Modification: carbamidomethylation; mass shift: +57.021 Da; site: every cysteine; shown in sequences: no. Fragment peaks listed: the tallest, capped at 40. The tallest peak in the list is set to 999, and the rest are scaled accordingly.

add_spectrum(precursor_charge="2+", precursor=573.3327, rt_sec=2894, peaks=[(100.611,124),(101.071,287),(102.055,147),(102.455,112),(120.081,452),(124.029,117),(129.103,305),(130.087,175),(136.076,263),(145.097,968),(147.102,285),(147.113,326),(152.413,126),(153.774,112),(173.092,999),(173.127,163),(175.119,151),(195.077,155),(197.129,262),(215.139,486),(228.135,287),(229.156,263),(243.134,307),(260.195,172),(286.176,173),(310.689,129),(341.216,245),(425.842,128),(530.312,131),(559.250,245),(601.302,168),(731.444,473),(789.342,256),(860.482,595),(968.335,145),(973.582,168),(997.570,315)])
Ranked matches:
1. TAIEMINLIK - 99%
Molecular formula: C51H92N12O15S
Precursor error: -1.5 ppm
Cleavages seen: 5 of 9
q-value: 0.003
Precursor neutral mass: 1144.651 Da
Matched peaks: imm E at 102.055, y1-H2O at 129.103, y1-NH3 at 130.087, a2 at 145.097, y1 at 147.113, b2 at 173.092, y2 at 260.195, b3 at 286.176, int(INL) at 341.216, y6 at 731.444, y7 at 860.482, y8 at 973.582

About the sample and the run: Enzymatic digestion was performed using trypsin. The mass spectrometer used was Q Exactive HF, with HCD as the fragmentation method.